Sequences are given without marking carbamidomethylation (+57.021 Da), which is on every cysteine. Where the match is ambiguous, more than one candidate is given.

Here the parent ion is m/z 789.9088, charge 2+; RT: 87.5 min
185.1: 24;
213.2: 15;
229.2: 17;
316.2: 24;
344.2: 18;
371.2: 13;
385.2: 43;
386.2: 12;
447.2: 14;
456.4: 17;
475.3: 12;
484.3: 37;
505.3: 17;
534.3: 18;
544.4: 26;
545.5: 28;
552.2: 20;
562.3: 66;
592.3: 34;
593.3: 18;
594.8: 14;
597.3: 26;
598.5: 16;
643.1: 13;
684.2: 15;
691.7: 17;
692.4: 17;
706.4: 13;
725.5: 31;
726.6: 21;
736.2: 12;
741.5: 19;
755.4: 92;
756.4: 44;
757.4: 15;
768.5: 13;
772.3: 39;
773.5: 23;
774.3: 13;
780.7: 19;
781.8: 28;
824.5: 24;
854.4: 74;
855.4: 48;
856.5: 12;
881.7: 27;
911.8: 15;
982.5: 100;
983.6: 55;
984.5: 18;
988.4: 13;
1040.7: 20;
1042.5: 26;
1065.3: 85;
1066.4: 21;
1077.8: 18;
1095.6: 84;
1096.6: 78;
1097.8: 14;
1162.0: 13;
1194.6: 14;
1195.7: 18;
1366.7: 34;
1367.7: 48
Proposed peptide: VIGDVLQVYSGSEGR - almost certain
Modifications: none; Monoisotopic mass: 1577.8049 Da; Intensity explained: 47%; Cleavages seen: 8 of 14; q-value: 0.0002; Source protein: ATP-dependent RNA helicase DDX50 (DDX50, Q9BQ39); Order not fixed by the main ion series: V1-I2, G3-D4, G11-R15
Marked peaks: 185.1 = a2; 213.2 = b2; 344.2 = y3-NH3; 385.2 = b4; 386.2 = b4 13C; 456.4 = a5; 484.3 = b5; 505.3 = y5; 592.3 = y6; 593.3 = y6 13C; 597.3 = b6; 725.5 = b7; 755.4 = y7; 756.4 = y7 13C; 824.5 = b8; 854.4 = y8; 855.4 = y8 13C; 982.5 = y9; 983.6 = y9 13C; 1095.6 = y10; 1194.6 = y11; 1366.7 = y13

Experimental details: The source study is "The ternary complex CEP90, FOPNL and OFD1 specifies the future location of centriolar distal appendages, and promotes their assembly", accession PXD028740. In terms of species, the sample is from Homo sapiens. Sample conditions: strain: HEK293 Flp-In T-REx; material: centrosome-nucleus complexes; extract: streptavidin pull-down (BioID). Protease used: trypsin. Run on Orbitrap Fusion, fragmented with CID. Expect fragment mass errors of up to 0.5 m/z.